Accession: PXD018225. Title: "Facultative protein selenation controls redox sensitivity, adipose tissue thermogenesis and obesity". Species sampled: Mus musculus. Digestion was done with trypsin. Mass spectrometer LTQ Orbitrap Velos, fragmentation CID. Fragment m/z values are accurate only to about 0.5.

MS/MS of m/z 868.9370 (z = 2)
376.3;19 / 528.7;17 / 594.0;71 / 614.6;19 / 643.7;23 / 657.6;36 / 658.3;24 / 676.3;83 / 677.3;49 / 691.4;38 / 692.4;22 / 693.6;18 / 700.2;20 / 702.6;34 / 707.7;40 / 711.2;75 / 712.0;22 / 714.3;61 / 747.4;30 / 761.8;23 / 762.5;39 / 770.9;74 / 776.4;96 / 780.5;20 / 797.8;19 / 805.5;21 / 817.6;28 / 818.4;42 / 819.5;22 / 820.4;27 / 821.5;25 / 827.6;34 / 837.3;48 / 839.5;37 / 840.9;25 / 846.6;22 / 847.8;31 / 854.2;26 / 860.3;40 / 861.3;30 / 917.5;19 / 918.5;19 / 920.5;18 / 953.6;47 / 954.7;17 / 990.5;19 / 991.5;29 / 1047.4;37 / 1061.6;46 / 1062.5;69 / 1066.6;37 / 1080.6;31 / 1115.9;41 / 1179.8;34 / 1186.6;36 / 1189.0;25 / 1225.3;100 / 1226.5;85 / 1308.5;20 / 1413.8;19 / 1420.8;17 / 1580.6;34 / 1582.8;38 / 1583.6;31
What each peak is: 376.3 -> y1 +K[+229.1629] | 691.4 -> y3 +SC[+125.0477] | 820.4 -> y4 +E | 990.5 -> y6 +AV | 1061.6 -> y7 +A | 676.3 -> b4 | 747.4 -> b5 +A | 818.4 -> b6 +A | 917.5 -> b7 +V | 658.3 -> b4-18 | 860.3 -> prec-18^2 | 692.4 -> y3 isotope | 819.5 -> b6 isotope
Best hit: [+229.1629]-AEMDAAVESC[+125.0477]K[+229.1629]
Match confidence: probable
Mods: a TMT 6/10/11-plex tag on the N-terminus, N-ethylmaleimide on C10 and a TMT 6/10/11-plex tag on K11
Molecular formula: C67[13C]8H123N15[15N]2O25S2
Precursor mass error: +3.9 ppm
Matched intensity: 19%
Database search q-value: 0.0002
Order not shown by the fragments: A1-D4, S9-C10